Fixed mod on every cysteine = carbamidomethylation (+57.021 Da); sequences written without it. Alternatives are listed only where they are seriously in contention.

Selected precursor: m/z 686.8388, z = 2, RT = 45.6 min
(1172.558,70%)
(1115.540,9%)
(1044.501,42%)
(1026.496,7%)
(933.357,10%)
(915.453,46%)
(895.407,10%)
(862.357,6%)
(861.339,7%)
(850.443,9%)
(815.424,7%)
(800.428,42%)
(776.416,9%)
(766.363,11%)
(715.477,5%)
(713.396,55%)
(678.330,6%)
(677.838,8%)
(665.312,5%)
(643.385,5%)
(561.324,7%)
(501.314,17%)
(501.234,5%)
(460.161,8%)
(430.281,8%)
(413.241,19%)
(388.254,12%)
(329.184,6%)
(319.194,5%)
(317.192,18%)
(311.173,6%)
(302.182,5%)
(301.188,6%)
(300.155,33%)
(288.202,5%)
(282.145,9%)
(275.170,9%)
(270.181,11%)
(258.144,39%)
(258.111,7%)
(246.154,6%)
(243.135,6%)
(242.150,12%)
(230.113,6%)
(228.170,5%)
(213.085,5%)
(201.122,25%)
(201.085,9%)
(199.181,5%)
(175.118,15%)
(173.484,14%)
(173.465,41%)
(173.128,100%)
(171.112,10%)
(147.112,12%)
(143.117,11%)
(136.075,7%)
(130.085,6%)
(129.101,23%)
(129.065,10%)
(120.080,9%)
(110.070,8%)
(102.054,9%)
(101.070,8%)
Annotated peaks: 175.12 y1; 246.15 y2; 317.19 y3; 430.28 y4; 501.31 y5; 713.40 y7; 800.43 y8; 915.45 y9; 1044.50 y10; 1115.54 y11; 1172.56 y12; 201.12 b2; 258.14 b3; 329.18 b4; 1026.50 y10-H2O; 311.17 b4-H2O; 173.13 a2; 301.19 a4; 677.84 parent-H2O^2; 678.33 parent-NH3^2; 101.07 GA-CO internal; 129.07 GA internal; 143.12 IG-CO internal; 171.11 IG internal; 201.09 AE internal; 213.09 PD internal; 242.15 IGA internal; 258.11 GAE internal; 300.16 DAI internal; 102.05 imm(E)
Candidate: SIGAEDSPDAIAAR (99%)
Modified residues: none; Calculated mass: 1371.6630 Da; Share of listed intensity explained: 67%; Bonds covered: 11 of 13; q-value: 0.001

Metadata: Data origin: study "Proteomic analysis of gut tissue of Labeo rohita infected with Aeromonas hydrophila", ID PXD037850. Sample origin: Labeo rohita. Proteolytic enzyme: trypsin. Fragmentation: HCD; instrument: Orbitrap Fusion.